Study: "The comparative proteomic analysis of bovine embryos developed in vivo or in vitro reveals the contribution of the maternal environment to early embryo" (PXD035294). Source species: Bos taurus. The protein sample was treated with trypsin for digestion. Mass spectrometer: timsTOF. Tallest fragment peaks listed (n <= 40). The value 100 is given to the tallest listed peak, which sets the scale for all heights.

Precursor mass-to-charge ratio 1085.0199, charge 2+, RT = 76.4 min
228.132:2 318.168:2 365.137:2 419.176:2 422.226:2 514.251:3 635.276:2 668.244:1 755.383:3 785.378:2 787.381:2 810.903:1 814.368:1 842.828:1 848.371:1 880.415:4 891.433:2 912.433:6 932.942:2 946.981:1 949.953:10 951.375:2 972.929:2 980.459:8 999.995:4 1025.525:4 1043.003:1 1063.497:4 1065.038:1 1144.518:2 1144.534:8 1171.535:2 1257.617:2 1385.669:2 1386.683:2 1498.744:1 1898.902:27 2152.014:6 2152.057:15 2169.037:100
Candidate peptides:
#1 GNVPSSELQIYTWM(+15.99)DATLK [highly likely, 90%]
Precursor mass error: -9.6 ppm; Intensity explained: 68%; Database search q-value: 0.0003; Source protein: Histone deacetylase complex subunit SAP18 (SAP18, Q3T022); Protein positions: 49-67; Species: Bos taurus; Observed mass: 2168.025 Da
Fragment annotation: y7 at 880.415, b9 at 912.433, y16^2 at 949.953, b10 at 1025.525, y9 at 1144.534, y10 at 1257.617, y11 at 1385.669, y11 isotope at 1386.683, y12 at 1498.744, y16 at 1898.902, prec at 2169.037